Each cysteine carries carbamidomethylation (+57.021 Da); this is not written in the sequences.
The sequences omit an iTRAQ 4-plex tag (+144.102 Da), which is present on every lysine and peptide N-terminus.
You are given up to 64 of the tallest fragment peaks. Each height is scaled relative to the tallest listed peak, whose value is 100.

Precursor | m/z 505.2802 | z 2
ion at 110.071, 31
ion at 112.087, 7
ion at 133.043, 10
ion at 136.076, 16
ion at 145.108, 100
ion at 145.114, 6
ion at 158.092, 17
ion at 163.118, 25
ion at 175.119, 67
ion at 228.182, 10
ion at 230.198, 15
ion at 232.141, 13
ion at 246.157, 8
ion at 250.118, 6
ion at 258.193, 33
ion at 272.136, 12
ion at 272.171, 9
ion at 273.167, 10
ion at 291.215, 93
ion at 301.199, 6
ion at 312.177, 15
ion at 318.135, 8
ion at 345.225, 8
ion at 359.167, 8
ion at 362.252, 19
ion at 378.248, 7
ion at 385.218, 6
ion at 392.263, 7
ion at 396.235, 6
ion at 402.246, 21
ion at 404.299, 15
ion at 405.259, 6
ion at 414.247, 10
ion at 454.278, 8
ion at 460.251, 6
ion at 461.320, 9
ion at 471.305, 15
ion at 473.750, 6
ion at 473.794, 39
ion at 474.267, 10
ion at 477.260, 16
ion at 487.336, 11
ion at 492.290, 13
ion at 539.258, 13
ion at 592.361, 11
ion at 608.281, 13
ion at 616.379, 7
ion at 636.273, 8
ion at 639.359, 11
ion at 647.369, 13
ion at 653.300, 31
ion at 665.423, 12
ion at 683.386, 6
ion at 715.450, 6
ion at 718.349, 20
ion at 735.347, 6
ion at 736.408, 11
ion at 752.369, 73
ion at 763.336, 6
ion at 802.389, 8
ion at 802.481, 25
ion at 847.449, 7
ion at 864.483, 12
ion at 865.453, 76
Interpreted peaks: y1 at 175.119 | y4 at 539.258 | y5 at 653.300 | y6 at 752.369 | b1 at 258.193 | b3 at 471.305 | y1-17 at 158.092 | y2-17 at 272.136 | y3-17 at 359.167 | y5-17 at 636.273 | y6-17 at 735.347 | b3-17 at 454.278 | a1 at 230.198 | immonium R-17 at 112.087 | immonium Y at 136.076 | cleaved tag at 145.108
Peptide candidates:
1. IVNYSNR 95%
Modified residues: only the fixed ones; Molecular formula: C41[13C]3H72N13[15N]O13; Mass error: -1.6 ppm; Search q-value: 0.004; Source protein: Sideroflexin-3 (Sfxn3, Q91V61); Protein positions: 129-135; Species: Mus musculus; Neutral mass: 1008.546 Da; Order not fixed by the main ion series: Y4-N6

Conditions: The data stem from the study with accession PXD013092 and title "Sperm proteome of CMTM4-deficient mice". Organism(s): Mus musculus. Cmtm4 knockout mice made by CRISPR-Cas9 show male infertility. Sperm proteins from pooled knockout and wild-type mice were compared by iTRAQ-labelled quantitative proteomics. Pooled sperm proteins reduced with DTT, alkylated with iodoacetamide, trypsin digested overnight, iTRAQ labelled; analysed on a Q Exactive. Sample conditions: material: sperm; itraq mix: Cmtm4 knockout and wild type. The proteins underwent trypsin digestion. The data come from Q Exactive.